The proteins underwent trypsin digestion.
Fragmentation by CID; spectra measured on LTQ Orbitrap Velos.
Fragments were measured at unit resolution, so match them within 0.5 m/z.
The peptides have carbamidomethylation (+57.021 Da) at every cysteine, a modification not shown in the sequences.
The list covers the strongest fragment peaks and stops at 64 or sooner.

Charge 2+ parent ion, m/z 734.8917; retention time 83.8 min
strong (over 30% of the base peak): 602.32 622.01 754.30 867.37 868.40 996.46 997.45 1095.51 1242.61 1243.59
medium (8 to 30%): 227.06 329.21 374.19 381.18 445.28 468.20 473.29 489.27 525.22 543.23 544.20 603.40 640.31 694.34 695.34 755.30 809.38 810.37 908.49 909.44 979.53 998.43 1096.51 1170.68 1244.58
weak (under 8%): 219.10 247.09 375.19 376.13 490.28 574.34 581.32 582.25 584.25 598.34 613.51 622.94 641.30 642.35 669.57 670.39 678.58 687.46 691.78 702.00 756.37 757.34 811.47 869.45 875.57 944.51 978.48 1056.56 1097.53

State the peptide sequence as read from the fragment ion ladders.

Precursor m/z 734.8917 at 2+ works out to 1467.769 Da neutral mass.

y ions: C-terminus first, starting mass water plus a proton (19.018):
y ion 381.18: +362.16 = unidentified residues
y ion 468.20: +87.02 = S
y ion 525.22: +57.02 = G
y ion 640.31: +115.09 = D
y ion 754.30: +113.99 = N
y ion 867.37: +113.07 = L/I
y ion 996.46: +129.09 = E
y ion 1095.51: +99.05 = V
y ion 1242.61: +147.10 = F
How far from the last y ion to MH+? 226.17 = a gap that fits E + P, or L/I + L/I (order open)

Here is the b series, read from the N-terminus and starting from a proton (1.007):
b2 227.06: +226.05 = a gap that fits E + P, or L/I + L/I (order open)
b3 374.19: +147.13 = F
b4 473.29: +99.10 = V
b5 602.32: +129.03 = E
b ion 944.51: +342.19 = a gap that fits R + W (order open)

These steps get as far as (226.05 Da)FVELNDGS(362.16 Da), leaving the gaps open. L is written for L/I.

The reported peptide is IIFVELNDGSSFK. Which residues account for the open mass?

The gap of 226.05 is II, calculated 226.168.
The gap of 362.16 is SFK, calculated 362.195.
Peptide mass: 1467.761 Da (calculated).

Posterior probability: 99%
Ions assigned:
227.06: b2+
374.19: b3+
375.19: b3+ isotope
381.18: y3+
445.28: a4+
468.20: y4+
473.29: b4+
525.22: y5+
574.34: a5+
584.25: b5-H2O+
602.32: b5+
603.40: b5+ isotope
622.01: y11++
640.31: y6+
641.30: y6+ isotope
687.46: a6+
754.30: y7+
755.30: y7+ isotope
867.37: y8+
868.40: y8+ isotope
944.51: b8+
978.48: y9-H2O+
996.46: y9+
997.45: y9+ isotope
1095.51: y10+
1096.51: y10+ isotope
1242.61: y11+
1243.59: y11+ isotope